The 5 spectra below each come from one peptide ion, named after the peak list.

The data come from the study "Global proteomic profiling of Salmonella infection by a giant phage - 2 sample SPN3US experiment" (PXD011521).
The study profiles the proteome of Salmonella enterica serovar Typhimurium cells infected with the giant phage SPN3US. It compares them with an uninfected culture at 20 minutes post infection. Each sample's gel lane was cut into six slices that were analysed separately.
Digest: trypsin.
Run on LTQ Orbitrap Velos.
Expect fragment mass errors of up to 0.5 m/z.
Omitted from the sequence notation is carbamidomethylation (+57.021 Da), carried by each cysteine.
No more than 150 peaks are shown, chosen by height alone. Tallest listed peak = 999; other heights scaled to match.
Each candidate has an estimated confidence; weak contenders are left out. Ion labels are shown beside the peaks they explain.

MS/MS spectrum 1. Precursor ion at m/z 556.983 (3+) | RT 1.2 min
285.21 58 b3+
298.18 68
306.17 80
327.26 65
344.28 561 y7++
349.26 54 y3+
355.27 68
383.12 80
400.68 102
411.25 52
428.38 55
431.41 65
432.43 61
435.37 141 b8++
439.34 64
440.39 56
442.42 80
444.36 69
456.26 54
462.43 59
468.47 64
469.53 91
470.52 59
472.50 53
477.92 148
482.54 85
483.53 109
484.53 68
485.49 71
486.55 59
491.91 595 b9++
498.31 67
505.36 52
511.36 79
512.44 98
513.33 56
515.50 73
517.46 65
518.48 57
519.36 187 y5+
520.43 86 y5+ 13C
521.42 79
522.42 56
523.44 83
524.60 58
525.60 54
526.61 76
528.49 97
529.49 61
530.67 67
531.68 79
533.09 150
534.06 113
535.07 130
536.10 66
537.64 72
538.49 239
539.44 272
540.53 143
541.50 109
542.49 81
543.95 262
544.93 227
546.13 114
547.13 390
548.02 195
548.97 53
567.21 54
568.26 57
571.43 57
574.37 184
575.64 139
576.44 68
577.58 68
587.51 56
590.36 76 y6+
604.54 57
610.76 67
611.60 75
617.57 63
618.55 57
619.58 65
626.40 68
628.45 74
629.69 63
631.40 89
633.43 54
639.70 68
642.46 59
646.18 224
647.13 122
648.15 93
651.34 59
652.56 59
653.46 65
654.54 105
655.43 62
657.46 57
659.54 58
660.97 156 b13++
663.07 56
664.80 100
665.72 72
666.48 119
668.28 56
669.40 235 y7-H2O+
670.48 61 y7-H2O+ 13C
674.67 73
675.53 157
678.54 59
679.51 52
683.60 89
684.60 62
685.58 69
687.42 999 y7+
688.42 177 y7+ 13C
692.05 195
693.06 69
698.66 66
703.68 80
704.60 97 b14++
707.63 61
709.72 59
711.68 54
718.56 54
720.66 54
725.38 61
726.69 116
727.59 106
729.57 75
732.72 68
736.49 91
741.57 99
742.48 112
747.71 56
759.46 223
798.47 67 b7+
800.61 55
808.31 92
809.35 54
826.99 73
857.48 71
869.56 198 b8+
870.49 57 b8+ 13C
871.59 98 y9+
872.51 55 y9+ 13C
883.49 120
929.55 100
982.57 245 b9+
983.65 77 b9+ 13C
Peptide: VKGDWLVALPAGLSSR [99%]

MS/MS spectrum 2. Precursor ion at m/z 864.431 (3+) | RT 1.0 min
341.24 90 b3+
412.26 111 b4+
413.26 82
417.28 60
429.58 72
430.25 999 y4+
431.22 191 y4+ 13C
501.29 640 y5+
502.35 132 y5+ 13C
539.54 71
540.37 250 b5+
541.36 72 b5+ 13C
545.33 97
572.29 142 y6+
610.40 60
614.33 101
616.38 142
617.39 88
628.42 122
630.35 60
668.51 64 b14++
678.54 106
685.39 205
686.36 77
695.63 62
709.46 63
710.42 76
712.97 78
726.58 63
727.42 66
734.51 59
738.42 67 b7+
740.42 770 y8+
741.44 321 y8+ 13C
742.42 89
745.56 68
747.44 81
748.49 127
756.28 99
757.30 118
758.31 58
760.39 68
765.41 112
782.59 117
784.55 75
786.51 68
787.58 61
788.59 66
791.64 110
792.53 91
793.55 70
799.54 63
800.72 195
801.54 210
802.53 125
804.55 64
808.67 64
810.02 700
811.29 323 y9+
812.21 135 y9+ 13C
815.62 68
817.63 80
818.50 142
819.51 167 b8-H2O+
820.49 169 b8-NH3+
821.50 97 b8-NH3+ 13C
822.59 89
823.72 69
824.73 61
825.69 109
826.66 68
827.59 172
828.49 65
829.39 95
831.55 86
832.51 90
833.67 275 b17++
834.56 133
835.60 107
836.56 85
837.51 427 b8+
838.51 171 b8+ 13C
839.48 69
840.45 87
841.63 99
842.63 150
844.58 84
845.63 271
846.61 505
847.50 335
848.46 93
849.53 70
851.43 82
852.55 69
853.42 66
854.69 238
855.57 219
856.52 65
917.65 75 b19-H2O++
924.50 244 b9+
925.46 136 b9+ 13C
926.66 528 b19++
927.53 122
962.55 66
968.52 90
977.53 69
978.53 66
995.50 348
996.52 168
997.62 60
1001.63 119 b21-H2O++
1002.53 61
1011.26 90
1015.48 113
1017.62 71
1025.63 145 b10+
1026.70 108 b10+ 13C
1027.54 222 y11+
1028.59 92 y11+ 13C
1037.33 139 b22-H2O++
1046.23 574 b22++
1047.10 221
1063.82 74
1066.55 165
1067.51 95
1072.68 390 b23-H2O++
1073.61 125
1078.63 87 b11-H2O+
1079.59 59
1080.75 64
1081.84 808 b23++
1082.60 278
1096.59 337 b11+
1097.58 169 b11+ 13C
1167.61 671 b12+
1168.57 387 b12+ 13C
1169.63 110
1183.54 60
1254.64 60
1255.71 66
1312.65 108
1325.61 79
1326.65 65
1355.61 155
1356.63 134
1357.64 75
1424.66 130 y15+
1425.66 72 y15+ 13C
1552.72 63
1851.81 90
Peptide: NLLAQPTVSTAAPATQTDAPAAAPQGE [99%]

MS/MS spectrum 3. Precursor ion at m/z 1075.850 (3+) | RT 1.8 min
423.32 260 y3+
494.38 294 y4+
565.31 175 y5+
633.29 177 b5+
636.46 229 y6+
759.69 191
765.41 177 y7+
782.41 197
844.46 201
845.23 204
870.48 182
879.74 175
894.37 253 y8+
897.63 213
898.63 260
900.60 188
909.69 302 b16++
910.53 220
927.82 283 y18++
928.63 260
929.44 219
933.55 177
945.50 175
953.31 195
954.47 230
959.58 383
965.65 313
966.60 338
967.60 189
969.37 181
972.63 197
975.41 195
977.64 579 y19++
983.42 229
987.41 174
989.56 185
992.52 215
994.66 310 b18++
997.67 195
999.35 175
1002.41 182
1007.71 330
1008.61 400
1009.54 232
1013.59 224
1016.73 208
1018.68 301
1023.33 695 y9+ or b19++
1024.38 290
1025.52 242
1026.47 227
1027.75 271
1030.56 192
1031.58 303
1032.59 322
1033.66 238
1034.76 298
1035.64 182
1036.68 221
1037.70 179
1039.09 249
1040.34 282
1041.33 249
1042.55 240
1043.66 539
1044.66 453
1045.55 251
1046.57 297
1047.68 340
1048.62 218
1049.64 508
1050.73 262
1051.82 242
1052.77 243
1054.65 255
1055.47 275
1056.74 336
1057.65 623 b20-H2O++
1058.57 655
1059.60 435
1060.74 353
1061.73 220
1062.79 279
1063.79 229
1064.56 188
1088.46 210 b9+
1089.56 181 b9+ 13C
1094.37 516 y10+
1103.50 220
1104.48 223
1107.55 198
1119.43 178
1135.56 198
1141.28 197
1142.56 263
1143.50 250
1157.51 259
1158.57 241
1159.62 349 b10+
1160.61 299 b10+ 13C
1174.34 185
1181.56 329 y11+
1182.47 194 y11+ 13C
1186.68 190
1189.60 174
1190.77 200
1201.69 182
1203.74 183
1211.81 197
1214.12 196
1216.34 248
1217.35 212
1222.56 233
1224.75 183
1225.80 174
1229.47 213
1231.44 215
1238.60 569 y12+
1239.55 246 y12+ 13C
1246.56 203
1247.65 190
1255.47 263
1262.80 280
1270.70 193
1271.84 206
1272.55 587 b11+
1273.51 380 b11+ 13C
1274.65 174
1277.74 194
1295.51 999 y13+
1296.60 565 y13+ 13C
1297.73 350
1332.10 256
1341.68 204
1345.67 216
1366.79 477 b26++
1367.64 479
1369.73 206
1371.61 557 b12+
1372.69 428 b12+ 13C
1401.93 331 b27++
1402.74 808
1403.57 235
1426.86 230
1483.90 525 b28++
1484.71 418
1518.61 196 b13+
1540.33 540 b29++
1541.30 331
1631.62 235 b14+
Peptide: LFQEDPQTEAIVM(ox)IGEIGGSAEEEAAAYIK [99%]

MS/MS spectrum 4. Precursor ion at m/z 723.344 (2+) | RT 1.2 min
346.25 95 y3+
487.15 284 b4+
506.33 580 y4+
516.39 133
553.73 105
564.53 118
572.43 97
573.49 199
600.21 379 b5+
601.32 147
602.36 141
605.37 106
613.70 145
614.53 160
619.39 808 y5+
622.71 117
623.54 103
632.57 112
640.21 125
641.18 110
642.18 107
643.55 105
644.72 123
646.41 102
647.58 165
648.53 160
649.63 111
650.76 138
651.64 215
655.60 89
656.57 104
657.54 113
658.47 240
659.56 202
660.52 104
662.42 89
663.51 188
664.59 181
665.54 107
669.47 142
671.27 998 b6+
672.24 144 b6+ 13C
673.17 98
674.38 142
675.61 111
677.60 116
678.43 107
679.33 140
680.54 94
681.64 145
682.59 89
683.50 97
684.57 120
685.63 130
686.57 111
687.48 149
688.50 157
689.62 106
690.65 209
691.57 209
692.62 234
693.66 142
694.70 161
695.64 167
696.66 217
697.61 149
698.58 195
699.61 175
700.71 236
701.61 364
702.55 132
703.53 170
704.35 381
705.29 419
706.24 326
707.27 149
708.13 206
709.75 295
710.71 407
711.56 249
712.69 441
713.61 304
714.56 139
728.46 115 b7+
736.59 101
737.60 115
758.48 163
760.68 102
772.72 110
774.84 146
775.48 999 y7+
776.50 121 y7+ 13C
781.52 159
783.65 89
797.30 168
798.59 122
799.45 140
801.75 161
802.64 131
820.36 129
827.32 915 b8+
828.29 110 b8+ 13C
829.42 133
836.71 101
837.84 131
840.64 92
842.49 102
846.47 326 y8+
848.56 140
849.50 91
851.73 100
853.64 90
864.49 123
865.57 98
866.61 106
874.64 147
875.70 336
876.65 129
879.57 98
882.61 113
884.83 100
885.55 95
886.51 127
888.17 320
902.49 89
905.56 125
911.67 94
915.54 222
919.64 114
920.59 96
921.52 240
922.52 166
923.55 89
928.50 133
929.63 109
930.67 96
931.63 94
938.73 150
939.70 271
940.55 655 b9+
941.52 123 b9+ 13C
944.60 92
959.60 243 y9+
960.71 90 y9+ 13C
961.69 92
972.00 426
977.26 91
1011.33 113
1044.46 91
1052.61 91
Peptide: (pyro)-QDLM(ox)LAGVICGNR [99%]

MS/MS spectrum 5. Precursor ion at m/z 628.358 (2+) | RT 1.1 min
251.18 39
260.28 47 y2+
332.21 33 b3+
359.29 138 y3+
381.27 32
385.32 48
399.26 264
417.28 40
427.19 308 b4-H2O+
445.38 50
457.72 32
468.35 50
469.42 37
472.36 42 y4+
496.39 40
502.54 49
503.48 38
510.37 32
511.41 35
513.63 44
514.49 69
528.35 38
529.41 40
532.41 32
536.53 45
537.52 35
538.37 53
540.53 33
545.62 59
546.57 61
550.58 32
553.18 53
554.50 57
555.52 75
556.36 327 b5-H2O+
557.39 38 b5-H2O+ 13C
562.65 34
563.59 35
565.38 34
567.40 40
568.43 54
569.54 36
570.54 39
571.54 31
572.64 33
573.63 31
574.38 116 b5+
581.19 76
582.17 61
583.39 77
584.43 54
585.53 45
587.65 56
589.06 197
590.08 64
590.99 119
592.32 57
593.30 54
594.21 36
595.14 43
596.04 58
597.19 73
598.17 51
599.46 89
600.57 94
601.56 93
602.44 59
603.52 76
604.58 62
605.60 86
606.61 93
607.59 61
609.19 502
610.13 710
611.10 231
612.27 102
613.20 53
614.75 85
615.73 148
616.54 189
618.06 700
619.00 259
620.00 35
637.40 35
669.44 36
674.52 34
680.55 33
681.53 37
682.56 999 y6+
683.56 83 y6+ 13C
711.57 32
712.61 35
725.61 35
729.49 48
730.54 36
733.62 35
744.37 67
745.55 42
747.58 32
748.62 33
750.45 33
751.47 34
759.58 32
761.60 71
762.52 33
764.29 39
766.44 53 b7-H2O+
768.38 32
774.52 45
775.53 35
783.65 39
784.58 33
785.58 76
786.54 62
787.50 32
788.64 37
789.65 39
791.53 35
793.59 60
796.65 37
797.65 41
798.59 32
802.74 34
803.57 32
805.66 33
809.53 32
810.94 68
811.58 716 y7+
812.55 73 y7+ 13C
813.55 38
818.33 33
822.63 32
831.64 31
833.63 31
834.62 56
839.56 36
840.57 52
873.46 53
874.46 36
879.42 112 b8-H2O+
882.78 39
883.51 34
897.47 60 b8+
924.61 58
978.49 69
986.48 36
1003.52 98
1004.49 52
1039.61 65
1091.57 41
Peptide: ESDIEPLIVIK [99%]